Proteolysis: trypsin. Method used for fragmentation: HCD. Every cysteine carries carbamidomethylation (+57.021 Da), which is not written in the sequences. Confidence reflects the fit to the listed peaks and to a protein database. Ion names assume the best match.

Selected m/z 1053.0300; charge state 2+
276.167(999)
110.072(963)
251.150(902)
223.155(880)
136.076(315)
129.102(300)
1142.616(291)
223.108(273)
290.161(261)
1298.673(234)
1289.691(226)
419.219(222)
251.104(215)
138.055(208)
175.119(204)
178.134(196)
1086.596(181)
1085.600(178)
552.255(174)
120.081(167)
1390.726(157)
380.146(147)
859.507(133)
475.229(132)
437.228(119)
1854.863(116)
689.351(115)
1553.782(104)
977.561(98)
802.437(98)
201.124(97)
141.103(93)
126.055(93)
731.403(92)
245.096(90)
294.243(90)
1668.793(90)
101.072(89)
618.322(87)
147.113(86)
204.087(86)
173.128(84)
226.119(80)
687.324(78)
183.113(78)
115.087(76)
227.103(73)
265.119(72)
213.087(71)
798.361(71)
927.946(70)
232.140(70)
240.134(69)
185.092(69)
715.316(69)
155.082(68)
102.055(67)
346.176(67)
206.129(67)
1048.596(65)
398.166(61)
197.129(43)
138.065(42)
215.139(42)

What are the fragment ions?
175.119 = y1 | 276.167 = y2 | 618.322 = y5 | 731.403 = y6 | 859.507 = y7 | 1085.600 = y9 | 1142.616 = y10 | 1289.691 = y11 | 1390.726 = y12 | 1553.782 = y13 | 1668.793 = y14 | 927.946 = y15(2+) | 251.150 = b2 | 437.228 = b3 | 552.255 = b4 | 715.316 = b5 | 419.219 = b3-18 | 798.361 = b6-18 | 223.155 = a2 | 687.324 = a5 | 155.082 = int(GP) | 227.103 = int(PE) | 265.119 = int(YT) | 380.146 = int(DYT) | 102.055 = E immonium | 110.072 = H immonium | 120.081 = F immonium | 136.076 = Y immonium | 1086.596 = y9 iso1

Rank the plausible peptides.
HLWDYTFGPEKLNIDTR (confidence 99%)